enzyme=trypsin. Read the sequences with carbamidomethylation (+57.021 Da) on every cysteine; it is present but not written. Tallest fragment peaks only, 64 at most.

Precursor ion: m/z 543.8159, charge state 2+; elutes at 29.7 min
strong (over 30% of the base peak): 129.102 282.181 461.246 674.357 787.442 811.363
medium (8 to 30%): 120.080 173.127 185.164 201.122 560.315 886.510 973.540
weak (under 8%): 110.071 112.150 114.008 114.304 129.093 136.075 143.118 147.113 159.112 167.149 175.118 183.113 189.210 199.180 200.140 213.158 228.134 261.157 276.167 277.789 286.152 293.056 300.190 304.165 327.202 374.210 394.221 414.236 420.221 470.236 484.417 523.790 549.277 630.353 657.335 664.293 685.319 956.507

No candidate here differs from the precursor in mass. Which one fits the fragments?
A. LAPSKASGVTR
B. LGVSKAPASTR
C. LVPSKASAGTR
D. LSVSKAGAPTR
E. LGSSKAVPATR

D - LSVSKAGAPTR. Match counts for b and y ions: 4 for A, 4 for B, 4 for C, 8 for D and 3 for E.

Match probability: 0.99
Peak annotations: 787.442: y8, 282.181: b3-18, 886.510: y9, 973.540: y10, 201.122: b2, 173.127: a2, 300.190: b3, 183.113: b2-18, 175.118: y1, 394.221: y8(2+), 276.167: y2, 956.507: y10-17